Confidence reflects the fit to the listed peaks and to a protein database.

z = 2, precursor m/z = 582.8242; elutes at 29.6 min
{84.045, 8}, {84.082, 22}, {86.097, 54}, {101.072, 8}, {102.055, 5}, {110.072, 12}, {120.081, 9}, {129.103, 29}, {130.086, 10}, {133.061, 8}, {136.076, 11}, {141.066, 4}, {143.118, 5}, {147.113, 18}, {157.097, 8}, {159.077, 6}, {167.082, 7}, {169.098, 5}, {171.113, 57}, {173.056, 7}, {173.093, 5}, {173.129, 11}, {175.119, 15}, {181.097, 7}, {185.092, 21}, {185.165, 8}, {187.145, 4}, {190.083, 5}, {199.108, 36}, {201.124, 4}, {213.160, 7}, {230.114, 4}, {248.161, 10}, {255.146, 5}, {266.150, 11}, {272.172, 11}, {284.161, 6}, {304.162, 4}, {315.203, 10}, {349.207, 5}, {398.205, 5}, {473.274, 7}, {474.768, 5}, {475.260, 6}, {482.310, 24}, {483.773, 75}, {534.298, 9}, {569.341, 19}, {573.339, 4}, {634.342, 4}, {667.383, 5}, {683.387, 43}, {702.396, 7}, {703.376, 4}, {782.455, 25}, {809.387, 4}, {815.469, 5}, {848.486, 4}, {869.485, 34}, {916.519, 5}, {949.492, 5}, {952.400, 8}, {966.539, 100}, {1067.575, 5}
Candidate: PTPSVNSPIPR
Assignment confidence: 0.40
Competing matches: PTSPVNSPIPR, 0.35
Neutral mass: 1163.634 Da
Peak assignments under the best match: imm(L/I) (86.097), internal-PS-CO (157.097), internal-PS-H2O (167.082), a2 (171.113), y1 (175.119), b2-H2O (181.097), internal-PS (185.092), b2 (199.108), y2-NH3 (255.146), internal-PSV-H2O (266.150), y2 (272.172), internal-PSV (284.161), internal-PSVN (398.205), y9-H2O++ (474.768), y9-NH3++ (475.260), y4 (482.310), y9++ (483.773), y10++ (534.298), y5 (569.341), y6 (683.387), y7 (782.455), y8 (869.485), y9 (966.539)

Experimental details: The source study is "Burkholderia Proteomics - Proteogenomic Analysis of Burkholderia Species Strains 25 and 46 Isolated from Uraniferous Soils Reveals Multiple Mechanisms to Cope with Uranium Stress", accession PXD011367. Sampled organism(s): Burkholderia sp. H5.7(2011). Sample conditions: strain: SRS-46; genome: SAMN08567954; material: cells; treatment: untreated (no uranium); dose: 0 µM uranium; time: 1 day; medium: 4 M medium with 0.04% yeast extract. Peptides were generated by digestion with trypsin. Mass spectrometer used: Q Exactive.